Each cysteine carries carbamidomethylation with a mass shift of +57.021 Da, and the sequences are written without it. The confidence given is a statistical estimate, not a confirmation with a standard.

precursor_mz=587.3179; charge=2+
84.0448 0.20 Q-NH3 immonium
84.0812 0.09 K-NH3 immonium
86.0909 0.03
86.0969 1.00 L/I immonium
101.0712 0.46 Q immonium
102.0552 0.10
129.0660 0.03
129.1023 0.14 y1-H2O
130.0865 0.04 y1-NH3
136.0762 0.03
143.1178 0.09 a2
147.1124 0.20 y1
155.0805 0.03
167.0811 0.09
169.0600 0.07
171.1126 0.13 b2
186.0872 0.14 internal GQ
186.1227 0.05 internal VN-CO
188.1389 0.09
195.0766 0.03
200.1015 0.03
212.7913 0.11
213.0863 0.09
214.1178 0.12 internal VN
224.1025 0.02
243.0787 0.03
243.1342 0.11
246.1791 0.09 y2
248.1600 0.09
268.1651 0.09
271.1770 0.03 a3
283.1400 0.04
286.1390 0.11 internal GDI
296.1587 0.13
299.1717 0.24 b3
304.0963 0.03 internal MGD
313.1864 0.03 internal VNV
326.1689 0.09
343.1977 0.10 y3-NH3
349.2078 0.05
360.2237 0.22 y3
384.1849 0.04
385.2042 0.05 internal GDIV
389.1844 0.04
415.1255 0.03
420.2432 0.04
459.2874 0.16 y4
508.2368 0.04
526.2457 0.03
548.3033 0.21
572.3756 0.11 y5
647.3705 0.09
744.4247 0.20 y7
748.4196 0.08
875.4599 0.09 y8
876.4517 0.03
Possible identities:
1) LGQMGDIVNVK - 99%
PTMs: none
Elemental formula: C50H88N14O16S
Calculated monoisotopic mass: 1172.6223 Da
Precursor error: -0.9 ppm
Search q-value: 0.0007
Neutral mass: 1172.621 Da
Order not shown by the fragments: L1-G2, G5-D6

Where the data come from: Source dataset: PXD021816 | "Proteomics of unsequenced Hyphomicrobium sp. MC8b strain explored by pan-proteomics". Taxonomy: Hyphomicrobium sp. MC8b. Recorded for this sample: strain: MC8b; material: cells; medium: mineral minimal medium; time: exponential phase; genome: PRJEB40967. Proteins were digested with trypsin. Instrument of acquisition: Q Exactive HF.